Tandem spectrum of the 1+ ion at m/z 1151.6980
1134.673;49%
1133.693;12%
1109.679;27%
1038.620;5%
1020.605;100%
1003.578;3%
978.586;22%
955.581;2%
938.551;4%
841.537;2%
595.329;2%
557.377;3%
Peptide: VPNAGRGLVRL
ID confidence: fairly high
Could also be: nothing close
Modified residues: none
Elemental formula: C50H90N18O13
Calculated mass: 1150.6935 Da
Matched intensity: 76%
Observed mass: 1150.691 Da
Labelled peaks:
1134.673;49% = parent-NH3
1133.693;12% = parent-H2O
1109.679;27% = ?
1038.620;5% = ?
1020.605;100% = b10
1003.578;3% = b10-NH3
978.586;22% = ?
955.581;2% = y9
938.551;4% = y9-NH3
841.537;2% = y8
595.329;2% = b6
557.377;3% = y5

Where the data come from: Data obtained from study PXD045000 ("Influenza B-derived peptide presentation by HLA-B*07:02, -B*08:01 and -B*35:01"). Sample from Homo sapiens. Experimental condition: strain: C1R.B*07:02; material: B-lymphoblastoid cells; genotype: transfected with HLA-B*07:02; treatment: uninfected; extract: HLA class I peptides immunopurified with W6/32 antibody; fraction: pool 7. No digest: the peptides were measured without adding a protease. Instrument | Q Exactive.